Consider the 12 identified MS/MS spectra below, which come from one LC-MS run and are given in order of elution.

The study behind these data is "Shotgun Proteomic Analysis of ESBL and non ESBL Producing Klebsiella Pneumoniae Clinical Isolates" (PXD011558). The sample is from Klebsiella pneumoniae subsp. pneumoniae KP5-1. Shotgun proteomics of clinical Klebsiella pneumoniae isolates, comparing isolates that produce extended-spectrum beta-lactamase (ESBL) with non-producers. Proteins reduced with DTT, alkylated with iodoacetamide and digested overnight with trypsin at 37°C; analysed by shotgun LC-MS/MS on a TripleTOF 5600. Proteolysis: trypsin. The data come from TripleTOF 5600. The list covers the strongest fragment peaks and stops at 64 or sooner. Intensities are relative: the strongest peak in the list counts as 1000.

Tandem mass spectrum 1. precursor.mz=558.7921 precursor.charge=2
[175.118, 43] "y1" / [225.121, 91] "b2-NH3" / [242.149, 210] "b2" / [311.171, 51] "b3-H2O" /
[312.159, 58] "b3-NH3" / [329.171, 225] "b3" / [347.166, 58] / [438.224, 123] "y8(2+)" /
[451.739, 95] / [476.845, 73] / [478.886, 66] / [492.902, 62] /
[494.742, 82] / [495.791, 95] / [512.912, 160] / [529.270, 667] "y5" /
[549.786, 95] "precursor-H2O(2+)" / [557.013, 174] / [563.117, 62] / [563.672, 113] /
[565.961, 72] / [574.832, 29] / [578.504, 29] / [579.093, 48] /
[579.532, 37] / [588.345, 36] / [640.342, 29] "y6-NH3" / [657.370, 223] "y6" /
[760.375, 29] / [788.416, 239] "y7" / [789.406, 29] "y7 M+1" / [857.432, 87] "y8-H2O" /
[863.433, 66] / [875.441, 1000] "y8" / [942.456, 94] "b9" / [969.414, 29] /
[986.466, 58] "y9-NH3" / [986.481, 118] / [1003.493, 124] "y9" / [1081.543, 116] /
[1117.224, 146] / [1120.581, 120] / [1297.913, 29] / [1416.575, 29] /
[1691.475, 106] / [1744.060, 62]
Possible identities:
1. LQSMKPGAER (prob. 99%)
PTMs: none | Formula: C46H81N15O15S | Calculated monoisotopic mass: 1115.5757 Da | Backbone bonds with an ion: 6 of 9 | Protein's organism: Klebsiella pneumoniae

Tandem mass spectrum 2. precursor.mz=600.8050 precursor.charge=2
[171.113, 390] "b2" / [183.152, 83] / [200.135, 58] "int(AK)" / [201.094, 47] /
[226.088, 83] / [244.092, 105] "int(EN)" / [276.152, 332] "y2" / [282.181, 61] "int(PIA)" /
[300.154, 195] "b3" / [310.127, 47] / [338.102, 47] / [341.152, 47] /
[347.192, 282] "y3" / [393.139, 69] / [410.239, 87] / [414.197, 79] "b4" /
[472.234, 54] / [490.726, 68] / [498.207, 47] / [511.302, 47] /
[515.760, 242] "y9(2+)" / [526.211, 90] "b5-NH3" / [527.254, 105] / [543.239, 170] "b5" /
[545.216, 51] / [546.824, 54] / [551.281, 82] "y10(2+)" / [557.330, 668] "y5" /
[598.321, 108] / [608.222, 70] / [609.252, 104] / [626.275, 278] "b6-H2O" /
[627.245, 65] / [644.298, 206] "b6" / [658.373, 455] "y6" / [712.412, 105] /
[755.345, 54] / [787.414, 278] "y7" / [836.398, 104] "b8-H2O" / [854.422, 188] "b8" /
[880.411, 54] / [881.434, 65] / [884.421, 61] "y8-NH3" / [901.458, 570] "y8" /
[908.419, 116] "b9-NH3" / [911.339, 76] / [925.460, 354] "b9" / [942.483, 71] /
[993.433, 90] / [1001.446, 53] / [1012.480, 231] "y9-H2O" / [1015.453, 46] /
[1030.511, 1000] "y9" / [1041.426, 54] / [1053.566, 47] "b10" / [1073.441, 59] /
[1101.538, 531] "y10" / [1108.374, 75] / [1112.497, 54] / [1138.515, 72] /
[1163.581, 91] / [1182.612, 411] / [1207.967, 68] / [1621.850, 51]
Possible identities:
1. VAENETPIAKE (prob. 99%)
PTMs: none | Formula: C51H85N13O20 | Calculated monoisotopic mass: 1199.6034 Da | Backbone bonds with an ion: 9 of 10

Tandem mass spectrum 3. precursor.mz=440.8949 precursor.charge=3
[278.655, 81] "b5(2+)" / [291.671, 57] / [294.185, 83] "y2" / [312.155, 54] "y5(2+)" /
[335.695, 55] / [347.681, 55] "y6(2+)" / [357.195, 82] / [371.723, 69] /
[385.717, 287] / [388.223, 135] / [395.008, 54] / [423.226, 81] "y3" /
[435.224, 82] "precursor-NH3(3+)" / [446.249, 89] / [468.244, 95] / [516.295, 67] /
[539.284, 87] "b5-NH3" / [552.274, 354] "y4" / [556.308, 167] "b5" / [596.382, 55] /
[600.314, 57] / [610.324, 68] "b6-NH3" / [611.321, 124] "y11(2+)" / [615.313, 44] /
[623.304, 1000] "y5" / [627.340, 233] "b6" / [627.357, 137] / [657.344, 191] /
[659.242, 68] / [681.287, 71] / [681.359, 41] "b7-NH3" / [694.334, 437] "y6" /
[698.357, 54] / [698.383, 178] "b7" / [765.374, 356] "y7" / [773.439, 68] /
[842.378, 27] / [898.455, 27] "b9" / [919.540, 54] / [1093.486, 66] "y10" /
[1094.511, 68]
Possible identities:
1. VKEAQAAAEEFK (prob. 99%)
PTMs: none | Formula: C58H93N15O20 | Calculated monoisotopic mass: 1319.6721 Da | Backbone bonds with an ion: 8 of 11 | Protein's organism: Klebsiella pneumoniae

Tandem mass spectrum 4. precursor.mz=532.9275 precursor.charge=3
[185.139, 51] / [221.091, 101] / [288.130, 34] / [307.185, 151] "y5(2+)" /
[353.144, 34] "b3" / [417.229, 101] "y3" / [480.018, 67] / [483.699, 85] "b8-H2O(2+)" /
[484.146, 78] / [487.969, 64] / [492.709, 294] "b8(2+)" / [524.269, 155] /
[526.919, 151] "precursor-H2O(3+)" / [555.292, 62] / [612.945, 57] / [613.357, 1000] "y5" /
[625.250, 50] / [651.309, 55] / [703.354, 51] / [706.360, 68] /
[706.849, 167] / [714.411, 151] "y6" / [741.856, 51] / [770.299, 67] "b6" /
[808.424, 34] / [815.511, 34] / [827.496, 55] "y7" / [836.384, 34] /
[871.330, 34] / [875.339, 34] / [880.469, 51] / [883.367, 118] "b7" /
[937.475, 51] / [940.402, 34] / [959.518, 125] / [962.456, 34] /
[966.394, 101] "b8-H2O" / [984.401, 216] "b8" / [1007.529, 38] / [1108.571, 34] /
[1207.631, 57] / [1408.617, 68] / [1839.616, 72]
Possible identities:
1. SQHC(cam)EQLTPVLER (prob. 90%)
PTMs: carbamidomethylation on C4 | Formula: C66H109N21O23S | Calculated monoisotopic mass: 1595.7726 Da | Backbone bonds with an ion: 5 of 12

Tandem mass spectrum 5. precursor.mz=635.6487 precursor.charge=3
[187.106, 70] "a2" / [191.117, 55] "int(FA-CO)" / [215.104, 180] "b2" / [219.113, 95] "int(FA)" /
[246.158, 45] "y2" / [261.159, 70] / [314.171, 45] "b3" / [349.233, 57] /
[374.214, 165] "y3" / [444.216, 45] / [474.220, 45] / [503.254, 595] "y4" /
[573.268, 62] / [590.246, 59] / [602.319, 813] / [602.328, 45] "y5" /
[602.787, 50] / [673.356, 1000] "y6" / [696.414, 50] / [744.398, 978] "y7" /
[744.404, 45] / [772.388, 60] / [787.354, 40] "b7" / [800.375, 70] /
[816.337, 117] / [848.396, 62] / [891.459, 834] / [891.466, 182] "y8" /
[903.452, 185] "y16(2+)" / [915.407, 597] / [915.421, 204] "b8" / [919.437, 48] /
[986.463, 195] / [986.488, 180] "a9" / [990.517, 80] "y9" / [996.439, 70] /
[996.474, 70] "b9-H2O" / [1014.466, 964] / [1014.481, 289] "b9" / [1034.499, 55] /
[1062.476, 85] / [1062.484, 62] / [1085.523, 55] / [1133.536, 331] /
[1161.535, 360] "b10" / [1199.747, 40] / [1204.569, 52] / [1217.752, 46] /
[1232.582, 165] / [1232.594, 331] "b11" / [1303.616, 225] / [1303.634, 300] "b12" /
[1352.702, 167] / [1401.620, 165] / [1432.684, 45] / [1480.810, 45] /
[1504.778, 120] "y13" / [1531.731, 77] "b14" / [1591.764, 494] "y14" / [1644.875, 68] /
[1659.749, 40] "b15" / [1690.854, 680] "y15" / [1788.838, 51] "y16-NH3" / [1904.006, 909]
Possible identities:
1. VDVSDRDQVFAAVEQAR (prob. 99%)
PTMs: none | Formula: C80H129N25O29 | Calculated monoisotopic mass: 1903.9388 Da | Backbone bonds with an ion: 13 of 16

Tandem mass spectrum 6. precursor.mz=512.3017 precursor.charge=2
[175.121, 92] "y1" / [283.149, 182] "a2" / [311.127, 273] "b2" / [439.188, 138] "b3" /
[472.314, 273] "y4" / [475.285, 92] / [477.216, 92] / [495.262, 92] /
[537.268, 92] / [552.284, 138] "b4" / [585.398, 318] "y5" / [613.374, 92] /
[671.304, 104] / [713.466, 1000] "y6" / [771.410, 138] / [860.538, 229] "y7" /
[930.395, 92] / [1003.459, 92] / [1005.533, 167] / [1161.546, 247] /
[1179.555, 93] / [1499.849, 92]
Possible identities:
1. YFQLLIAR (prob. 99%)
PTMs: none | Formula: C50H78N12O11 | Calculated monoisotopic mass: 1022.5913 Da | Backbone bonds with an ion: 5 of 7

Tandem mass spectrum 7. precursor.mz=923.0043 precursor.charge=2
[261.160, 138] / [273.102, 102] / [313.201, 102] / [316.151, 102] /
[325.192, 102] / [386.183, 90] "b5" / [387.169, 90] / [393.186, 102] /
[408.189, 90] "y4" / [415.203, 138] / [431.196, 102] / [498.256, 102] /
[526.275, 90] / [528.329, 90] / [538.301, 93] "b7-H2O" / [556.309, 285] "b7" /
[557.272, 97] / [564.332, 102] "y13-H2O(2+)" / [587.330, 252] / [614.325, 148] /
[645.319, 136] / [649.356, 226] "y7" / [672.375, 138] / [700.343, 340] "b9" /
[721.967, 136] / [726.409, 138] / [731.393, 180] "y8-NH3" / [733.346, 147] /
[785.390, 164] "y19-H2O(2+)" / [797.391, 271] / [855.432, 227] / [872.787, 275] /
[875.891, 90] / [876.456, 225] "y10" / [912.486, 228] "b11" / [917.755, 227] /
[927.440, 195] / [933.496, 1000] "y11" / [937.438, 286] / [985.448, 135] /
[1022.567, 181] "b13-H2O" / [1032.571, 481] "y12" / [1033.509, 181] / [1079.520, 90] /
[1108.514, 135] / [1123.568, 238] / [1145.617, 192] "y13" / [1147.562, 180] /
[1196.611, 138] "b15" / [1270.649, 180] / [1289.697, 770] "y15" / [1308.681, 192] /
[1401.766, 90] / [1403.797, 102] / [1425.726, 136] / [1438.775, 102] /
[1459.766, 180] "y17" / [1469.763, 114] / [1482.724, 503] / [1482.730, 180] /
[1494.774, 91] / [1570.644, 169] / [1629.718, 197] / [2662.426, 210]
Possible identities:
1. SGIGAGIGSLVGAGVGALSSSK (prob. 90%)
PTMs: none | Formula: C78H137N23O28 | Calculated monoisotopic mass: 1844.0003 Da | Backbone bonds with an ion: 8 of 21

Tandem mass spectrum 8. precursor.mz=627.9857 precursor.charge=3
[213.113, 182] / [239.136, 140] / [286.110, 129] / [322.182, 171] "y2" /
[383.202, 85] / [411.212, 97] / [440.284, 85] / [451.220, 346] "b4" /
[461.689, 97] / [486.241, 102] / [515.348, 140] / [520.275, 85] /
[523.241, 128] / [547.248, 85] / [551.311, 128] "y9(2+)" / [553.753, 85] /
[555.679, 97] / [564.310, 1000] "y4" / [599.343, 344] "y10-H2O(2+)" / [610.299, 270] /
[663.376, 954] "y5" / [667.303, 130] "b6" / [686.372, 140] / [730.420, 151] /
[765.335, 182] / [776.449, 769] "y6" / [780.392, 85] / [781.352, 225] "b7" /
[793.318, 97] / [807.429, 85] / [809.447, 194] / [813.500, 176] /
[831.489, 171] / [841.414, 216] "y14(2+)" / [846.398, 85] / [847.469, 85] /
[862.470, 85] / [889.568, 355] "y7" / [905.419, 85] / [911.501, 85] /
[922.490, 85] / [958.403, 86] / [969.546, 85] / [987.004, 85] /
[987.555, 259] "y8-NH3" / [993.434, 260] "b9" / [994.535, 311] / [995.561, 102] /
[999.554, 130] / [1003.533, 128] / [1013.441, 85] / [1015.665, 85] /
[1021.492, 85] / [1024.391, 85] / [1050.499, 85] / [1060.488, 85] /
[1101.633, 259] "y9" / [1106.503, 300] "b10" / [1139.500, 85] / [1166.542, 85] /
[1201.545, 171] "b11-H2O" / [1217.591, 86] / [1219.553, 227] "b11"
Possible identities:
1. TVYSTDNPDLLVLEFR (prob. 99%)
PTMs: none | Formula: C85H132N20O28 | Calculated monoisotopic mass: 1880.9520 Da | Backbone bonds with an ion: 9 of 15 | Protein's organism: Klebsiella pneumoniae

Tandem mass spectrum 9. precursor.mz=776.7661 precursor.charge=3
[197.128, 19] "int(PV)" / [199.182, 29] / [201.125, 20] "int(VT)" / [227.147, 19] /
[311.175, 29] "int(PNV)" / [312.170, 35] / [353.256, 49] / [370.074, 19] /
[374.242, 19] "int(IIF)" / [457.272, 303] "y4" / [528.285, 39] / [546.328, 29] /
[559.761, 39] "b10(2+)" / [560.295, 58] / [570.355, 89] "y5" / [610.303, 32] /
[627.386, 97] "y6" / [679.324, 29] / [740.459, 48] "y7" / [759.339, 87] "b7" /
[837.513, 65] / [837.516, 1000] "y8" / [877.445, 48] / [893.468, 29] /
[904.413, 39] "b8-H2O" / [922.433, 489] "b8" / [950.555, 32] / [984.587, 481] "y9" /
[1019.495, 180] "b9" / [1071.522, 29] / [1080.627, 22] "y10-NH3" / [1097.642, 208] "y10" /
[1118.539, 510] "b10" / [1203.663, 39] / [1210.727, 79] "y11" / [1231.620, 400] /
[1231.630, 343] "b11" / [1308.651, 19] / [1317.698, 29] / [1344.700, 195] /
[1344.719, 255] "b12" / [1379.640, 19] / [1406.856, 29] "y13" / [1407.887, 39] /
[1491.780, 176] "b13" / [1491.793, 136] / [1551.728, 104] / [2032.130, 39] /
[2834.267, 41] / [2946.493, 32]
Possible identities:
1. RVTAEDSYPVIIFPLGIPNVK (prob. 99%)
PTMs: none | Formula: C109H174N26O30 | Calculated monoisotopic mass: 2327.2889 Da | Backbone bonds with an ion: 11 of 20

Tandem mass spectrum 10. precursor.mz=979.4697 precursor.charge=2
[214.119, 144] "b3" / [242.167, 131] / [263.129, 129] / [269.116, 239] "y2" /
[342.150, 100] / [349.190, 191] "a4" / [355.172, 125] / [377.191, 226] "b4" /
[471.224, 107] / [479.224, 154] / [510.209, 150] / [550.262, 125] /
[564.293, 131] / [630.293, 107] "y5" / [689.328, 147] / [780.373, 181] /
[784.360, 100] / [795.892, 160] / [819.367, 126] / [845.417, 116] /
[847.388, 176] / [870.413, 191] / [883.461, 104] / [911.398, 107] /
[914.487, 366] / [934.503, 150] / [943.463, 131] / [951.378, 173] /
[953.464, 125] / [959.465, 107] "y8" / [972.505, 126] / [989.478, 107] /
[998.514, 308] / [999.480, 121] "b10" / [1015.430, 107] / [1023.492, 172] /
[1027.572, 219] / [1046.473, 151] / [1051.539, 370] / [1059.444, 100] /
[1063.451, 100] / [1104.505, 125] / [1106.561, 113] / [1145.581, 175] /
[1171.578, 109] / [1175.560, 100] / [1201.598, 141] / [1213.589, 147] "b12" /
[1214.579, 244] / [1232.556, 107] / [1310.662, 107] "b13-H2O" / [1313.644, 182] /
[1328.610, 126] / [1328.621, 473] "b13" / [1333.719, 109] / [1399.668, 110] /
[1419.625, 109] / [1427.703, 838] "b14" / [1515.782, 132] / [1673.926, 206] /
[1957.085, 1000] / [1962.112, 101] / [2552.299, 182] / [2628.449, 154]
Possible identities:
1. AAAYPAPEDLLTDVYVSY (prob. 90%)
PTMs: none | Formula: C91H132N18O30 | Calculated monoisotopic mass: 1956.9357 Da | Backbone bonds with an ion: 7 of 17

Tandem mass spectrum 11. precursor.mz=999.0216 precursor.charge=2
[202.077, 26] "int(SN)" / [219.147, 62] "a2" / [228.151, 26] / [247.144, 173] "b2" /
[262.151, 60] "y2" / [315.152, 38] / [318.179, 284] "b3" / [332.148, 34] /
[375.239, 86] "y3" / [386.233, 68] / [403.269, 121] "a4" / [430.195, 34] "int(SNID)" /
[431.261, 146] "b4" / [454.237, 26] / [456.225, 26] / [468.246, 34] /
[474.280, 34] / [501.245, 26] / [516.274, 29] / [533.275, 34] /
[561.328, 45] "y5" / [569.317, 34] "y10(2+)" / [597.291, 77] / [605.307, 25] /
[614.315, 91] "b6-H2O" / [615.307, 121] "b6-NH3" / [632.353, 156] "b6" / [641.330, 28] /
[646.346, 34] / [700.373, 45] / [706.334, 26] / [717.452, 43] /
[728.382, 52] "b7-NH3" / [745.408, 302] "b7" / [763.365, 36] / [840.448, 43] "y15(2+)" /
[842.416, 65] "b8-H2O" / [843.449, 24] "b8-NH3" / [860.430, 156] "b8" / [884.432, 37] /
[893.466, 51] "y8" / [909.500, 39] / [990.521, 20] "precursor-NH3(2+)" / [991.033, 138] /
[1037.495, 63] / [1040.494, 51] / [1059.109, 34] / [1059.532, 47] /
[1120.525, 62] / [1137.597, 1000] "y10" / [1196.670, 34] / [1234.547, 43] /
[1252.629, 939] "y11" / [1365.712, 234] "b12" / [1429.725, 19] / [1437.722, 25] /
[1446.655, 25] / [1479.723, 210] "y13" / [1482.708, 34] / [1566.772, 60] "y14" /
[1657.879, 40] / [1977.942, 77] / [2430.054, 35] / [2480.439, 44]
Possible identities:
1. VFAISNIDPFFNASVLSR (prob. 99%)
PTMs: none | Formula: C93H141N23O26 | Calculated monoisotopic mass: 1996.0418 Da | Backbone bonds with an ion: 12 of 17 | Protein's organism: Klebsiella pneumoniae

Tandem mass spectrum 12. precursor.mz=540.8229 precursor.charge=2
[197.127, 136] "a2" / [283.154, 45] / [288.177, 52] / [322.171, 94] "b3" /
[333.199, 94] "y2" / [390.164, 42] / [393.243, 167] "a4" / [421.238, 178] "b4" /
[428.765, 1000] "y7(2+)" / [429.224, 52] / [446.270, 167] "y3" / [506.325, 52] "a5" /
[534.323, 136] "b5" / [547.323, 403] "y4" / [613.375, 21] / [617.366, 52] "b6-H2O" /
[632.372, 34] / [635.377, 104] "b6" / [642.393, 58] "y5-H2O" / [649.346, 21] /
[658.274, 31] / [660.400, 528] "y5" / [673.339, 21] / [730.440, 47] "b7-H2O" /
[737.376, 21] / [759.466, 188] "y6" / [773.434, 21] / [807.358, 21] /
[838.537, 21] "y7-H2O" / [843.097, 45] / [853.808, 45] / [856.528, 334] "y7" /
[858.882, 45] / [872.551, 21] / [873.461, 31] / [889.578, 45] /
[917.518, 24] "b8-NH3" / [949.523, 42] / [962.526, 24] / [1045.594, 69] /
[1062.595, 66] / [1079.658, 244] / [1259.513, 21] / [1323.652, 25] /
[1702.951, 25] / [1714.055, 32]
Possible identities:
1. (pyro)-QLPVLTLWK (prob. 99%)
PTMs: cyclisation to pyroglutamate on the N-terminus | Formula: C54H85N11O12 | Calculated monoisotopic mass: 1079.6379 Da | Backbone bonds with an ion: 6 of 8